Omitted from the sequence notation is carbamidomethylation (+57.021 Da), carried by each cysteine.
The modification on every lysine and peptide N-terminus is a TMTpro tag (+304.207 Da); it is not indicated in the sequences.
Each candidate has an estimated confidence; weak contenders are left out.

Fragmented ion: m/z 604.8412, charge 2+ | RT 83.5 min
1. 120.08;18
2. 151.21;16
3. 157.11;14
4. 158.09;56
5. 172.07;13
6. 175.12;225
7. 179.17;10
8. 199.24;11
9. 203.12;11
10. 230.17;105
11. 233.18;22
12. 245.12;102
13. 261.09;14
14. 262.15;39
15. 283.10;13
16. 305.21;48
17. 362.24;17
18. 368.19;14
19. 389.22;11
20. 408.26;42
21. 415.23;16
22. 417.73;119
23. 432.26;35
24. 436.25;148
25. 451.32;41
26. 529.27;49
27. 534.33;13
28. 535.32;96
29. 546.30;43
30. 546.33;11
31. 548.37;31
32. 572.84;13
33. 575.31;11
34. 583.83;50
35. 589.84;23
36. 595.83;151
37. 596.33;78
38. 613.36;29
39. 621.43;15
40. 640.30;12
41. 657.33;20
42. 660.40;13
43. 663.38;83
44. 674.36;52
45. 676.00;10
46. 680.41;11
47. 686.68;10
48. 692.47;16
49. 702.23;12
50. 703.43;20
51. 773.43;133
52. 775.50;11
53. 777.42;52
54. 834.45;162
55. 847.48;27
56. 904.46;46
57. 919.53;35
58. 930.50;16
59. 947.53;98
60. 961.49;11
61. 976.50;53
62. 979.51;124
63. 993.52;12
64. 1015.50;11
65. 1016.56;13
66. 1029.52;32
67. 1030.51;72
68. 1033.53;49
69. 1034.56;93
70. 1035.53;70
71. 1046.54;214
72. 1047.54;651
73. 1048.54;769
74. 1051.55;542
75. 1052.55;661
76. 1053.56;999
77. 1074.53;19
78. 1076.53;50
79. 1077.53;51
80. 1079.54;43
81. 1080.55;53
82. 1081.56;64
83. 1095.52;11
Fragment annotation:
* 175.12 = y1
* 262.15 = y2
* 432.26 = y4
* 546.30 = y5
* 674.36 = y6
* 773.43 = y7
* 436.25 = b1
* 535.32 = b2
* 663.38 = b3
* 777.42 = b4
* 834.45 = b5
* 947.53 = b6
* 1034.56 = b7
* 157.11 = y1-18
* 158.09 = y1-17
* 245.12 = y2-17
* 415.23 = y4-17
* 529.27 = y5-17
* 657.33 = y6-17
* 930.50 = b6-17
* 1016.56 = b7-18
* 408.26 = a1
* 919.53 = a6
* 595.83 = prec-18^2+
* 596.33 = prec-17^2+
* 305.21 = intact tag
Likeliest peptide: MVQNGLSR (high)
Modified residues: only the fixed ones
Chemical formula: C44[13C]7H90N14[15N]2O15S
Monoisotopic mass: 1207.6668 Da
Precursor mass error: +0.9 ppm
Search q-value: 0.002
Precursor neutral mass: 1207.668 Da
Termini: one end was not made by the enzyme

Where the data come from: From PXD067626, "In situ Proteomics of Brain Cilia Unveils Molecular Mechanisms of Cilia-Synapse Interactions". The biological source of the sample is Mus musculus. The sample: extract: streptavidin-enriched biotinylated proteins; fraction: fraction 12. The protease used was trypsin. The fragmentation method was HCD.